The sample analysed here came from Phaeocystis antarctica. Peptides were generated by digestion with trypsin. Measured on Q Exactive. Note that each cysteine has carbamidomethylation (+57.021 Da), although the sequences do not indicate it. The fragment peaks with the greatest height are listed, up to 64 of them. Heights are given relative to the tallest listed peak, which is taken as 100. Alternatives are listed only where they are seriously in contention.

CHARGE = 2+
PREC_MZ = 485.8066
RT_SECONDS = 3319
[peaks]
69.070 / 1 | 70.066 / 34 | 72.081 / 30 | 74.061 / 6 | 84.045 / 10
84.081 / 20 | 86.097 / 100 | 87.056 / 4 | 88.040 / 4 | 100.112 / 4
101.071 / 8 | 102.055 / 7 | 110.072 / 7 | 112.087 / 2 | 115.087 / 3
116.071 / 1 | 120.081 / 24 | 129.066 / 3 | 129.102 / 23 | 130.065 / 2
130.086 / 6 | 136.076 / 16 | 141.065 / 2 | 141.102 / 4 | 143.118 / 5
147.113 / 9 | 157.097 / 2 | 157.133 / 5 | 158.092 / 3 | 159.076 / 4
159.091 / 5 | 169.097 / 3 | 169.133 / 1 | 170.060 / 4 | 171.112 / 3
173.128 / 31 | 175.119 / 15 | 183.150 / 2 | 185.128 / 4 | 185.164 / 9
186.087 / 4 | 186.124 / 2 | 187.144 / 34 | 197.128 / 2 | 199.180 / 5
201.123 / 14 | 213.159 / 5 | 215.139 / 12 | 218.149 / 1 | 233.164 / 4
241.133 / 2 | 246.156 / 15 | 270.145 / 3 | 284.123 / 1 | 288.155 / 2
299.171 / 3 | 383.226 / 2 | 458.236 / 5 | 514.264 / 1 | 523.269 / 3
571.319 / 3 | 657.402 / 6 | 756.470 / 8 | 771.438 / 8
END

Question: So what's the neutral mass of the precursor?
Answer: Multiplying (m/z − 1.00728) by 2 gives a neutral mass of 969.599 Da.

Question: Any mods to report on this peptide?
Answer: Negative.

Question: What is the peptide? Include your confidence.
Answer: TIVGIQLAR (very likely, 95%)

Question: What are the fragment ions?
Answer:
mz,ion
175.12,y1 +R
246.16,y2 +A
657.40,y6
756.47,y7 +V
215.14,b2 +TI
158.09,y1-NH3
197.13,b2-H2O
74.06,a1
187.14,a2
129.10,internal-VG-CO
143.12,internal-GI-CO
157.10,internal-VG
157.13,internal-LA-CO
171.11,internal-GI
185.13,internal-LA
185.16,internal-IV-CO
213.16,internal-IV
299.17,internal-GIQ
72.08,imm. V
84.05,imm. Q-NH3
86.10,imm. L/I
101.07,imm. Q
112.09,imm. R-NH3